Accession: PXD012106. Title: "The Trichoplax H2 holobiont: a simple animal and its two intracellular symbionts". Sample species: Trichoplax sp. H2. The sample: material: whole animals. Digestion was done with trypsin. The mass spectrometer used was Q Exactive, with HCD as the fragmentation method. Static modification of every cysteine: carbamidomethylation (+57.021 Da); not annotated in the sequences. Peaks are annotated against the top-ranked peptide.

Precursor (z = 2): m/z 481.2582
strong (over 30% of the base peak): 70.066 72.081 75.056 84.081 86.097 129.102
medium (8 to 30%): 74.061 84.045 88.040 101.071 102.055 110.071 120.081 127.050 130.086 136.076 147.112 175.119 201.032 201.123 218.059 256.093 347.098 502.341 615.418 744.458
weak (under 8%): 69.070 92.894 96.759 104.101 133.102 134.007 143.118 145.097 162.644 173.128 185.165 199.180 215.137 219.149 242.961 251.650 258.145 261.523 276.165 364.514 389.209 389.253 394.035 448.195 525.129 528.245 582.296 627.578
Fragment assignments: [(175.119, "y(1) +R"), (276.165, "y(2) +T"), (389.253, "y(3) +I"), (502.341, "y(4) +L"), (615.418, "y(5) +I"), (744.458, "y(6) +E"), (218.059, "b(2) +GC"), (347.098, "b(3) +E"), (74.061, "immonium T"), (84.045, "immonium E-H2O"), (86.097, "immonium L/I"), (102.055, "immonium E")]
Plausible peptides:
1. GCEILITR (confident, 99%)
Precursor mass error: -4.6 ppm; Explained intensity: 35%; Bonds covered: 6 of 7; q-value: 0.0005; From protein: Dipeptidyl peptidase 3 (TRIADDRAFT_63309, B3S0Q5); Position in protein: 244-251; Measured neutral mass: 960.502 Da